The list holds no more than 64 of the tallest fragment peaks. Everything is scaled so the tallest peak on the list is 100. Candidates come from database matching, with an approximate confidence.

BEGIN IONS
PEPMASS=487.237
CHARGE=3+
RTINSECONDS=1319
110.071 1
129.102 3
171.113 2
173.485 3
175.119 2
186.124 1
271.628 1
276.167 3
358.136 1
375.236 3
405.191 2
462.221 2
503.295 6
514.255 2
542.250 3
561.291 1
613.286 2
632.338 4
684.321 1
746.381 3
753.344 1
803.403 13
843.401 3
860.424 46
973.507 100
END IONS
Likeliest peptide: [-17.0265]-QGVHHAASQVGKEE
Match confidence: 90%
Next best: none found
Molecular formula: C61H94N20O22 | Calculated mass: 1458.6852 Da | Bonds covered: 6 of 13 | Precursor neutral mass: 1458.689 Da | Residues the ladder does not order: Q1-H4, S8-Q9, G11-E14
Annotated peaks: {"462.221": "y4+", "561.291": "y5+", "405.191": "b4+", "542.250": "b5+", "271.628": "b5++", "613.286": "b6+", "684.321": "b7+", "753.344": "b8-H2O+", "514.255": "a5+", "110.071": "imm. H"}

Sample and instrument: Source organism: Homo sapiens. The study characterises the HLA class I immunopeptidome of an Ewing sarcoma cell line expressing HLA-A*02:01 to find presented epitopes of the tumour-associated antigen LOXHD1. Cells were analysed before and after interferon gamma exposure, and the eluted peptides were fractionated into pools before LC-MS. Recorded for this sample: run type: fraction series; strain: SK-N-MC expressing HLA-A*02:01; material: cells; health: Ewing sarcoma; treatment: untreated; extract: HLA class I peptides (bb7.2 immunoprecipitation); fraction: 2. The peptides were analyzed without enzymatic digestion. The instrument in this experiment was Orbitrap Fusion.